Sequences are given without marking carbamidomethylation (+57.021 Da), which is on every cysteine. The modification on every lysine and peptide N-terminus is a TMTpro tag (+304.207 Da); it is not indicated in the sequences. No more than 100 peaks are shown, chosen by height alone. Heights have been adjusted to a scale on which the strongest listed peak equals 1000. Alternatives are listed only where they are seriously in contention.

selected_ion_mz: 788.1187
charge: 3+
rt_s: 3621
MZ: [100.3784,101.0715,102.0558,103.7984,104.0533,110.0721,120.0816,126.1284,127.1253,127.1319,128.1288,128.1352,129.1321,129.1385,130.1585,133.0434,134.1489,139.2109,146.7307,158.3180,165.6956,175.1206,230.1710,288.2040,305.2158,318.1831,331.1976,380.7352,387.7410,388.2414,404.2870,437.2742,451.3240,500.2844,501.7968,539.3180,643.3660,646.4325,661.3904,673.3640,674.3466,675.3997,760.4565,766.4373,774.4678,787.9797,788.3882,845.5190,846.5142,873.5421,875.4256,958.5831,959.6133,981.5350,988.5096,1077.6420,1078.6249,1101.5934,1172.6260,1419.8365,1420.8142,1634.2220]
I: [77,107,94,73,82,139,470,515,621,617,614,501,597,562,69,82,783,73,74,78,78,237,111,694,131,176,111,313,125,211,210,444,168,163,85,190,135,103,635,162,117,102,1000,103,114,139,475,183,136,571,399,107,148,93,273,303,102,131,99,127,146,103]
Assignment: VQEVIFGLALLNSSSPDLR
Confidence: 99%
PTMs: only the fixed ones; Chemical formula: C100[13C]7H177N25[15N]2O32; Monoisotopic mass: 2361.3229 Da; Precursor error: +4.8 ppm; Species: Mus musculus; Measured neutral mass: 2361.334 Da; Residues the ladder does not order: Q2-E3, F6-G7, N12-S13, P16-D17
Peak assignments: 175.1206 y1, 288.2040 y2, 500.2844 y4, 674.3466 y6, 875.4256 y8, 988.5096 y9, 1101.5934 y10, 1172.6260 y11, 643.3660 y12^2, 404.2870 b1, 661.3904 b3, 760.4565 b4, 873.5421 b5, 1077.6420 b7, 318.1831 internal IFG, 101.0715 Q immonium, 102.0558 E immonium, 120.0816 F immonium, 305.2158 tag ion, 126.1284 reporter, 127.1253 reporter, 127.1319 reporter, 128.1288 reporter, 128.1352 reporter, 129.1321 reporter, 129.1385 reporter, 134.1489 reporter

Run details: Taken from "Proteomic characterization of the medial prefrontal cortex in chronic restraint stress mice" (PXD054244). The sample was taken from Mus musculus. Digestion enzyme: trypsin. Source instrument: Orbitrap Fusion Lumos.